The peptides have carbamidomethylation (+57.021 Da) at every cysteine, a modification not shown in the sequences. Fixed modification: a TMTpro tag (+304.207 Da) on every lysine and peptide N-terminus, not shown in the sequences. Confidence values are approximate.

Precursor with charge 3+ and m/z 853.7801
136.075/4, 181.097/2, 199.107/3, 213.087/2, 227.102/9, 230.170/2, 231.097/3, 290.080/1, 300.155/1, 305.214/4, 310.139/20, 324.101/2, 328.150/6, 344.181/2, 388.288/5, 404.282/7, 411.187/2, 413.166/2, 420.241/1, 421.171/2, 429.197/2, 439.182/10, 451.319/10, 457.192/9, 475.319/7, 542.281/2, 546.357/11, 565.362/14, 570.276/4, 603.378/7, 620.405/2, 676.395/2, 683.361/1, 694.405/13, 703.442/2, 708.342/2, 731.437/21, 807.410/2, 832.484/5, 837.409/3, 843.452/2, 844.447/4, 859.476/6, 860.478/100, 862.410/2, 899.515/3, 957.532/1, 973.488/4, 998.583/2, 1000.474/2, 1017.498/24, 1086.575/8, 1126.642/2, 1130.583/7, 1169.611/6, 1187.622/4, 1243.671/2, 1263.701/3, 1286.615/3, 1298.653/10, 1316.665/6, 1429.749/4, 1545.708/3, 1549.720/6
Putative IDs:
* VAAGQEPETELLYCENK - 99%
Mods: only the fixed ones | Elemental formula: C99[13C]14H181N23[15N]4O37S | Calculated monoisotopic mass: 2558.3183 Da | Precursor mass error: +0.0 ppm | Explained intensity: 83% | Bonds covered: 15 of 16 | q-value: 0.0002 | Residues whose order the peaks leave open: Y13-C14
Peak assignments:
451.319 y1
565.362 y2
694.405 y3
1017.498 y5
1130.583 y6
1243.671 y7
404.282 b1
475.319 b2
546.357 b3
603.378 b4
731.437 b5
860.478 b6
957.532 b7
1086.575 b8
1187.622 b9
1316.665 b10
1429.749 b11
676.395 y3-H2O
837.409 y4-NH3
1000.474 y5-NH3
843.452 b6-NH3
1169.611 b9-H2O
1298.653 b10-H2O
703.442 a5
832.484 a6
199.107 EP-CO internal
213.087 ET-H2O internal
227.102 EP internal
231.097 ET internal
290.080 CE internal
310.139 PET-H2O internal
324.101 YC internal
328.150 PET internal
344.181 TEL internal
457.192 EPET internal
570.276 PETEL internal
683.361 PETELL internal
136.075 imm(Y)
305.214 cleaved tag

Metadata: Sample origin: Rattus norvegicus. Sample details: material: hippocampus; time: young adult (8 weeks old at start); tmt mix: ethanol gavage and water gavage rats; fraction: 16. Protease: trypsin. Measured on Q Exactive HF.